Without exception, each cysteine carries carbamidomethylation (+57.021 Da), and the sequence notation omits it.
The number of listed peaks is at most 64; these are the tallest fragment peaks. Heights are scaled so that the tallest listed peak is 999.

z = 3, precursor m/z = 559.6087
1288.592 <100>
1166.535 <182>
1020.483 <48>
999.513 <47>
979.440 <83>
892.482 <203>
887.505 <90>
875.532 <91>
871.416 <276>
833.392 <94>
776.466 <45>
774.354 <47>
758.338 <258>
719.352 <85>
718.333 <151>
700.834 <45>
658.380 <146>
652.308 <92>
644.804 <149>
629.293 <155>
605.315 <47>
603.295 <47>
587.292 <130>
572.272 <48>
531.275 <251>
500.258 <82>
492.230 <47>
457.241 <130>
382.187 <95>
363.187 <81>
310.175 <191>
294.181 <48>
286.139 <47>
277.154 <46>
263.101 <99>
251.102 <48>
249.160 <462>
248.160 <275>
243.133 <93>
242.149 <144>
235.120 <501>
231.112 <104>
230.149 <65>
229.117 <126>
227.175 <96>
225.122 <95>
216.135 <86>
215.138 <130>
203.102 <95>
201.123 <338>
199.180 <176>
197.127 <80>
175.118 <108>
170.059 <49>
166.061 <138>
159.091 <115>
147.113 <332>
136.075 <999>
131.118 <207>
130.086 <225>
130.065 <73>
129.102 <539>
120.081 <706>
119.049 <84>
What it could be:
  LQFDSSKIEGDFYK (99%)
PTMs: none; Formula: C77H113N17O25; Theoretical neutral mass: 1675.8094 Da; Intensity explained: 50%; Bonds covered: 11 of 13; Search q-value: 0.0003; Neutral mass: 1675.804 Da
Marked peaks:
136.075  imm. Y
120.081  imm. F
129.102  y1-H2O
147.113  y1
871.416  y7
758.338  y6
130.086  y1-NH3
310.175  y2
629.293  y5
718.333  y12++
644.804  y11++
242.149  b2
457.241  y3
215.138  int IE-CO
587.292  y10++
1288.592  y11
263.101  int FD
225.122  b2-NH3
243.133  int IE
216.135  int SK
500.258  y8++
572.272  y4
999.513  y8

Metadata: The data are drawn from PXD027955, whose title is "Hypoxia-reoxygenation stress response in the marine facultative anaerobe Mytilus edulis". The sample analysed here came from Mytilus edulis. Sample details: material: digestive gland mitochondria; extract: phosphoprotein enrichment; treatment: hypoxia-reoxygenation (10 min anoxia, 15 min reoxygenation). Digestion enzyme: trypsin. Instrument for these spectra: Q Exactive.